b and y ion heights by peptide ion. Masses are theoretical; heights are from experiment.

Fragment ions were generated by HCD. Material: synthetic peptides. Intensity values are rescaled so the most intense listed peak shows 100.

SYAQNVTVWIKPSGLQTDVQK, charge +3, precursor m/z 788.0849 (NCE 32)
- 147.1128|11% = y1
- 251.1026|66% = b2
- 275.1714|10% = y2
- 322.1397|17% = b3
- 374.2398|11% = y3
- 450.1983|4% = b4
- 489.2667|5% = y4
- 536.7853|10% = y10^2+
- 564.2413|3% = b5
- 590.3144|11% = y5
- 600.8328|25% = y11^2+
- 657.3748|3% = y12^2+
- 663.3097|6% = b6
- 718.3730|8% = y6
- 750.4145|17% = y13^2+
- 764.3574|3% = b7
- 799.9487|9% = y14^2+
- 831.4570|3% = y7
- 850.4725|21% = y15^2+
- 863.4258|2% = b8
- 888.4785|6% = y8
- 900.0067|8% = y16^2+
- 957.0282|16% = y17^2+
- 975.5106|10% = y9
- 1021.0575|7% = y18^2+
- 1056.5760|19% = y19^2+
- 1072.5634|100% = y10
- 1162.5891|2% = b10
- 1200.6583|32% = y11
- 1313.7423|12% = y12
- 1499.8217|15% = y13
- 1598.8900|4% = y14
- 1699.9377|3% = y15

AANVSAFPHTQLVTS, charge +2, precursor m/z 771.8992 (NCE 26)
- 106.0499|1% = y1
- 143.0815|12% = b2
- 207.0975|66% = y2
- 257.1244|100% = b3
- 306.1660|6% = y3
- 356.1928|50% = b4
- 419.2500|2% = y4
- 443.2249|19% = b5
- 448.2247|1% = b9^2+
- 514.2620|12% = b6
- 515.2719|2% = y9^2+
- 547.3086|1% = y5
- 562.7778|10% = b11^2+
- 619.3198|23% = b12^2+
- 648.3563|4% = y6
- 661.3304|13% = b7
- 668.8541|11% = b13^2+
- 719.3779|9% = b14^2+
- 785.4152|8% = y7
- 882.4680|60% = y8
- 996.4897|4% = b10
- 1029.5364|29% = y9
- 1100.5735|26% = y10
- 1124.5483|9% = b11
- 1187.6055|76% = y11
- 1237.6324|20% = b12
- 1286.6740|9% = y12
- 1336.7008|30% = b13
- 1400.7168|2% = y13

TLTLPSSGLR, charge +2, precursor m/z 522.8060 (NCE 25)
- 175.1190|2% = y1
- 215.1390|44% = b2
- 308.6743|15% = y6^2+
- 316.1867|22% = b3
- 365.2163|3% = y7^2+
- 415.7402|2% = y8^2+
- 429.2708|6% = b4
- 472.2822|3% = y9^2+
- 519.2885|2% = y5
- 616.3413|100% = y6
- 729.4254|15% = y7
- 830.4730|55% = y8

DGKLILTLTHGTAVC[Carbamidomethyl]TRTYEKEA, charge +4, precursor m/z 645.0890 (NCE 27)
- 219.0975|12% = y2
- 301.1506|22% = b3
- 414.2347|52% = b4
- 527.3188|19% = b5
- 541.5912|43% = y14^3+
- 546.8242|22% = b10^2+
- 575.2738|18% = y15^3+
- 646.6511|23% = y17^3+
- 664.3192|13% = y11^2+
- 684.3457|73% = y18^3+
- 701.3736|12% = b19^3+
- 722.0404|100% = y19^3+
- 743.3538|64% = y13^2+
- 744.3878|42% = b20^3+
- 759.7351|74% = y20^3+
- 787.0861|39% = b21^3+
- 811.8832|29% = y14^2+

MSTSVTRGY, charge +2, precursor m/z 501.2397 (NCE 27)
- 182.0812|9% = y1
- 219.0798|33% = b2
- 239.1026|5% = y2
- 298.1635|3% = y5^2+
- 320.1275|2% = b3
- 341.6796|2% = y6^2+
- 392.2034|8% = y7^2+
- 395.2037|6% = y3
- 435.7194|2% = y8^2+
- 496.2514|49% = y4
- 595.3198|42% = y5
- 682.3519|81% = y6
- 763.3767|5% = b7
- 783.3995|100% = y7
- 820.3982|2% = b8
- 870.4316|88% = y8

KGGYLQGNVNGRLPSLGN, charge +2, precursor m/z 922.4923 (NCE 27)
- 186.1237|19% = b2
- 406.2085|24% = b4
- 487.2511|87% = y5
- 519.2925|54% = b5
- 600.3351|31% = y6
- 647.3511|47% = b6
- 813.4577|37% = y8
- 827.9548|100% = b16^2+
- 856.4656|58% = b17^2+
- 858.4448|60% = y17^2+
- 917.4839|32% = b9
- 927.5007|62% = y9
- 1031.5269|30% = b10
- 1197.6334|88% = y12
- 1325.6920|55% = y13

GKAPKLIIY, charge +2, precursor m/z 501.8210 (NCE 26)
- 182.0812|95% = y1
- 186.1237|81% = b2
- 257.1608|35% = b3
- 295.1652|50% = y2
- 298.2000|2% = b6^2+
- 354.2136|4% = b4
- 354.7420|26% = b7^2+
- 411.2840|88% = b8^2+
- 473.3102|2% = y8^2+
- 482.3085|4% = b5
- 595.3926|14% = b6
- 649.4283|4% = y5
- 708.4767|95% = b7
- 746.4811|82% = y6
- 817.5182|87% = y7
- 821.5607|100% = b8

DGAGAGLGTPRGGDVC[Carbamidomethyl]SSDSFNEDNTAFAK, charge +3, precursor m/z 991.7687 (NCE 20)
- 147.1128|9% = y1
- 173.0557|7% = b2
- 218.1499|19% = y2
- 244.0928|15% = b3
- 301.1143|18% = b4
- 365.2183|19% = y3
- 372.1514|39% = b5
- 429.1729|16% = b6
- 436.2554|8% = y4
- 537.3031|9% = y5
- 542.2569|39% = b7
- 578.7671|3% = y10^2+
- 599.2784|8% = b8
- 651.3461|12% = y6
- 679.7966|4% = y12^2+
- 700.3260|17% = b9
- 721.3281|6% = b16^2+
- 723.3126|6% = y13^2+
- 764.8441|4% = b17^2+
- 766.3730|14% = y7
- 797.3788|4% = b10
- 808.3601|5% = b18^2+
- 846.8439|13% = y15^2+
- 865.8735|12% = b19^2+
- 895.4156|17% = y8
- 909.3896|12% = b20^2+
- 953.4799|6% = b11
- 1009.4585|40% = y9
- 1039.9452|5% = b22^2+
- 1137.4900|51% = y21^2+
- 1156.5270|20% = y10
- 1182.5498|8% = b14
- 1188.0139|21% = y22^2+
- 1216.5245|100% = y23^2+
- 1243.5590|22% = y11
- 1273.0667|15% = y24^2+
- 1281.6182|15% = b15
- 1301.5774|77% = y25^2+
- 1337.0959|6% = y26^2+
- 1358.5859|13% = y12
- 1365.6067|9% = y27^2+
- 1378.5781|4% = b28^2+
- 1441.6488|13% = b16
- 1445.6179|12% = y13
- 1532.6499|9% = y14